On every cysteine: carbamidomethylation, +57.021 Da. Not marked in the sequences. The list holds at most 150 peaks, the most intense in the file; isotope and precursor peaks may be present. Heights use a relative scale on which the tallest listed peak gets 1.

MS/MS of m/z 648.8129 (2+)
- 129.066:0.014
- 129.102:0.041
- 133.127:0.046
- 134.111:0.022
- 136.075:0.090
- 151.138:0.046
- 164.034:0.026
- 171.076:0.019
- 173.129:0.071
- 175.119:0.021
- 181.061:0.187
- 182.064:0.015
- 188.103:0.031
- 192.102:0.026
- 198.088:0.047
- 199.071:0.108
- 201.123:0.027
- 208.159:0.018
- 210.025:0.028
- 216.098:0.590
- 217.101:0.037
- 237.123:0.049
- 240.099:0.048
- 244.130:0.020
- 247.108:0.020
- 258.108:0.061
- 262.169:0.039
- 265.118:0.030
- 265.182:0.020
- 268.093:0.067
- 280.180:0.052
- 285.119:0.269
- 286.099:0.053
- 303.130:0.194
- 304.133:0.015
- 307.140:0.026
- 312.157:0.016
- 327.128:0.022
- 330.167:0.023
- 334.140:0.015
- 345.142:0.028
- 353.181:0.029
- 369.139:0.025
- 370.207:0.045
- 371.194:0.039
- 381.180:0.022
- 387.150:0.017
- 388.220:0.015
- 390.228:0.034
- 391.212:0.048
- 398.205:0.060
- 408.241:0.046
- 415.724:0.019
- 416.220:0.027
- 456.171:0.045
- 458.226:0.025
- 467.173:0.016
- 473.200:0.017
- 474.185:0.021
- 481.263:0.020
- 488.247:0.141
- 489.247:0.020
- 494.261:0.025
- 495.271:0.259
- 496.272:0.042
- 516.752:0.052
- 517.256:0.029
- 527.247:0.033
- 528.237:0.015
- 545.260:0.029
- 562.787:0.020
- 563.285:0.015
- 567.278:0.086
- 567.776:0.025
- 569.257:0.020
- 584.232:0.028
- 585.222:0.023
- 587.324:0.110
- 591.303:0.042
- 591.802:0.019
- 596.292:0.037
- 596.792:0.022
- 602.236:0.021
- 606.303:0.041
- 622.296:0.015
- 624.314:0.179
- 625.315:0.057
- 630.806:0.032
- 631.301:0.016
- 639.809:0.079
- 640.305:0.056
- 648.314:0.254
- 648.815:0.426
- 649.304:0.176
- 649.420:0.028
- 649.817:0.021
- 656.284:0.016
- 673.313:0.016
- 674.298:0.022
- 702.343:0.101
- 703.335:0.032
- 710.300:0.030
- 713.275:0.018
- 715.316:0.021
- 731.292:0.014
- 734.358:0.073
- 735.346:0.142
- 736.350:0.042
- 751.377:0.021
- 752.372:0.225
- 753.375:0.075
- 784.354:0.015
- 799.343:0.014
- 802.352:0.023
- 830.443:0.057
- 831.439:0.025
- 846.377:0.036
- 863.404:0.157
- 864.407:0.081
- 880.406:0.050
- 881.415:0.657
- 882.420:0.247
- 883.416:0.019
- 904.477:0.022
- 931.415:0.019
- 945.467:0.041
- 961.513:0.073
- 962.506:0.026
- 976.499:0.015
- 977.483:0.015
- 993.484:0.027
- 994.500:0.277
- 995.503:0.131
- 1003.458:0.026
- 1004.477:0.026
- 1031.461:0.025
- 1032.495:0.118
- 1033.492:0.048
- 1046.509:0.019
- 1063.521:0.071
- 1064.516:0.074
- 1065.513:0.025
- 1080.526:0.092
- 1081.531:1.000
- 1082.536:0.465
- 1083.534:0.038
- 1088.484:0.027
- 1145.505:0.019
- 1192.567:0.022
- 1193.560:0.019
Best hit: SQSIEQESQEK(+4.03) 99%
Modified residues: a SILAC label on K11
Calculated mass: 1295.6143 Da
From protein: Pre-mRNA-splicing factor 38B (PRPF38B, Q5VTL8)
Protein's organism: Homo sapiens
Residues whose order the peaks leave open: S1-Q2
Peaks accounted for:
m/z 133.127: y1-H2O
m/z 134.111: y1-NH3
m/z 151.138: y1
m/z 173.129: internal SI-CO
m/z 188.103: a2
m/z 198.088: b2-H2O
m/z 199.071: b2-NH3
m/z 201.123: internal SI
m/z 216.098: b2
m/z 217.101: b2+i
m/z 240.099: internal EQ-H2O
m/z 258.108: internal EQ
m/z 262.169: y2-H2O
m/z 280.180: y2
m/z 285.119: b3-H2O
m/z 303.130: b3
m/z 304.133: b3+i
m/z 312.157: internal SIE-H2O
m/z 327.128: internal QES-H2O
m/z 330.167: internal SIE
m/z 345.142: internal QES
m/z 353.181: internal IEQ-H2O
m/z 369.139: internal EQE-H2O
m/z 371.194: internal IEQ
m/z 387.150: internal EQE
m/z 390.228: y3-H2O
m/z 391.212: y3-NH3
m/z 398.205: b4-H2O
m/z 408.241: y3
m/z 458.226: internal QSIE
m/z 473.200: internal QESQ
m/z 474.185: internal EQES
m/z 495.271: y4
m/z 496.272: y4+i
m/z 527.247: b5-H2O
m/z 545.260: b5
m/z 596.292: y10-H2O²⁺
m/z 596.792: y10-H2O²⁺+i
m/z 606.303: y5-H2O
m/z 624.314: y5
m/z 625.315: y5+i
m/z 639.809: prec-H2O²⁺
m/z 640.305: prec-H2O²⁺+i
m/z 648.815: prec²⁺
m/z 656.284: b6-NH3
m/z 673.313: b6
m/z 734.358: y6-H2O
m/z 735.346: y6-NH3
m/z 736.350: y6-NH3+i
m/z 752.372: y6
m/z 753.375: y6+i
m/z 784.354: b7-H2O
m/z 802.352: b7
m/z 863.404: y7-H2O
m/z 864.407: y7-H2O+i
m/z 881.415: y7
m/z 882.420: y7+i
m/z 883.416: y7+2i
m/z 994.500: y8
m/z 995.503: y8+i
m/z 1063.521: y9-H2O
m/z 1064.516: y9-H2O+i
m/z 1065.513: y9-H2O+2i
m/z 1081.531: y9
m/z 1082.536: y9+i
m/z 1083.534: y9+2i
m/z 1192.567: y10-NH3
m/z 1193.560: y10-NH3+i

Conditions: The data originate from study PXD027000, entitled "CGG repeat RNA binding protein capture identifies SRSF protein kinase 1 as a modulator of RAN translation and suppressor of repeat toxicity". The sample under study is from Homo sapiens. The study captures proteins bound to CGG repeat RNA inside cells to find regulators of repeat-associated non-AUG (RAN) translation in FXTAS. HEK293T cells were SILAC-labelled, with light cells expressing a PP7-tagged AUG-nLuc control RNA, medium cells a CGG100 repeat RNA and heavy cells a GGGGCC70 repeat RNA. Tagged RNAs were pulled down via FLAG-tagged PP7 coat protein under basal conditions or after thapsigargin-induced stress, in two independent experiments. Sample details: strain: HEK293T; material: cells; extract: FLAG pull-down of PP7-tagged RNA. Digestion protease: trypsin. Instrument: Orbitrap Fusion; fragmentation: HCD.